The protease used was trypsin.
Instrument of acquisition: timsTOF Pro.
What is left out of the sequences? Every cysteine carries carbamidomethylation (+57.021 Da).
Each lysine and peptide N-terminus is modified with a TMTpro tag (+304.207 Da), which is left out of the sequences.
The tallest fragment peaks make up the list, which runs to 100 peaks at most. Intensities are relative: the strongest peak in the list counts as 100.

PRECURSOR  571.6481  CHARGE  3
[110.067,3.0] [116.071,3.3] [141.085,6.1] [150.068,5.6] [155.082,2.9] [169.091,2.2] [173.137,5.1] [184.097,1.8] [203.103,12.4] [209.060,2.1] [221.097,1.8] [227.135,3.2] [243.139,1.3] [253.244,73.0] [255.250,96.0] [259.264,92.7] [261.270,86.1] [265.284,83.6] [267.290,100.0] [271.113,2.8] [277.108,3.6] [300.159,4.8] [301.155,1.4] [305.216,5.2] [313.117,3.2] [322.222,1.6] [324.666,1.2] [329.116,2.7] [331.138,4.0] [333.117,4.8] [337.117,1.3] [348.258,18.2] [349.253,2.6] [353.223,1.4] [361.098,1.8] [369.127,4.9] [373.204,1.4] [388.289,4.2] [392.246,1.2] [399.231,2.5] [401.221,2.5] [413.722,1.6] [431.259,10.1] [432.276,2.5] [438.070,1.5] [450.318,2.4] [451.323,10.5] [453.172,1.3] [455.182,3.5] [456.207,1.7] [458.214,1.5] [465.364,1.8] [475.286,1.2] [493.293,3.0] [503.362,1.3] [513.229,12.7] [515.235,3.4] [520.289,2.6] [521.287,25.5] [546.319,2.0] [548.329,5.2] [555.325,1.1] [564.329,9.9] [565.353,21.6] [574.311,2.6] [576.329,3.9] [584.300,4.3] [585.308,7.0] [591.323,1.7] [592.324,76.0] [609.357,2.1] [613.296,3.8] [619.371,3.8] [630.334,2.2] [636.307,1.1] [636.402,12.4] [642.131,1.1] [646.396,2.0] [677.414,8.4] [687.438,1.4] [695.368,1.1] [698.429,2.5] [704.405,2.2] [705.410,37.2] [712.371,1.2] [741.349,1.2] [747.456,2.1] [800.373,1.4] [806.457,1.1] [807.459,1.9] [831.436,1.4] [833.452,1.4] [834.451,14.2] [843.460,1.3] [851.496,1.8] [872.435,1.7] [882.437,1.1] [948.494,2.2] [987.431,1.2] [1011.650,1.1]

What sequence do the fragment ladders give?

The precursor appears at m/z 571.6481 with charge 3+; its neutral mass is 1711.922 Da.

b series, read from the N-terminus, starting from a proton (1.007):
b1 392.246: +391.239 = S with the terminal +304.21
b2 521.287: +129.041 = E
b3 592.324: +71.037 = A
b4 705.410: +113.086 = L/I
b5 834.451: +129.041 = E
b6 948.494: +114.043 = N
Going from the last b ion to the whole peptide (MH+ minus water): 746.43 = a stretch that the mass alone does not identify

What the steps support is SEALEN{746.43}; they leave the rest open. Leu and Ile weigh the same, so both are written L.

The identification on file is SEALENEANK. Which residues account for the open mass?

- EANK(tmtpro): calculated 746.425, observed 746.43
Calculated mass 1711.924 Da; observed 1711.922 Da.

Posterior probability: 99%
Peak identities: 305.216 [tag ion] | 392.246 [b_1] | 451.323 [y_1] | 493.293 [a_2] | 521.287 [b_2] | 548.329 [y_2-NH3] | 564.329 [a_3] | 574.311 [b_3-H2O] | 592.324 [b_3] | 619.371 [y_3-NH3] | 636.402 [y_3] | 677.414 [a_4] | 705.410 [b_4] | 806.457 [a_5] | 834.451 [b_5] | 948.494 [b_6]